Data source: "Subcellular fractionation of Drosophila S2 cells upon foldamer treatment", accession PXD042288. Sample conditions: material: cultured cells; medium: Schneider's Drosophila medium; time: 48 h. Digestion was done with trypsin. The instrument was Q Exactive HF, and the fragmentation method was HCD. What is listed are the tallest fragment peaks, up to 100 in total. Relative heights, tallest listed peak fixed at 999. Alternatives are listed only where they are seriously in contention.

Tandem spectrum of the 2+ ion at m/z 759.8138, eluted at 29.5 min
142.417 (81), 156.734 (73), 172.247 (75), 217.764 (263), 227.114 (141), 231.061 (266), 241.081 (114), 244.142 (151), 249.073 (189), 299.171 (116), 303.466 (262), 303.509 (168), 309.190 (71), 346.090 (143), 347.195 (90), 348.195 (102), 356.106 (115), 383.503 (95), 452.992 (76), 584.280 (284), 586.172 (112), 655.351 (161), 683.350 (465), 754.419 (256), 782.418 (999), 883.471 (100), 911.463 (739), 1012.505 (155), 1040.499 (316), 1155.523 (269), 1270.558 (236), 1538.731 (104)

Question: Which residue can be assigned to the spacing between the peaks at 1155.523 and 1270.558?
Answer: Gap: 115.035 | Match: aspartate (D) | Residue mass: 115.027

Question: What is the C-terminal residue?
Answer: Residue: aspartate (D).

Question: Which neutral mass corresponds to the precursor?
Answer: 1517.613 Da; that is (m/z − 1.00728) times 2.

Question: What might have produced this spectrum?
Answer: SRPNEVVEEDDDD
Estimated confidence: 99%

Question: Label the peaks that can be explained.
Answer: b2-NH3 (227.11); y2-H2O (231.06); b2 (244.14); y2 (249.07); y3-H2O (346.09); b5 (584.28); a6 (655.35); b6 (683.35); a7 (754.42); b7 (782.42); a8 (883.47); b8 (911.46); a9 (1012.51); b9 (1040.50); b10 (1155.52); b11 (1270.56)

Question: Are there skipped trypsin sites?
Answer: There are none.

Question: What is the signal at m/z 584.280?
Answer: That's b5 at m/z 584.280, in other words the first 5 residues (SRPNE), charge 1+.

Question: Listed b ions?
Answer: b2, b5, b6, b7, b8, b9, b10 and b11.

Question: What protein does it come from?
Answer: SUMO-activating enzyme subunit (Uba2, Q7KJV6), residues 610 to 622.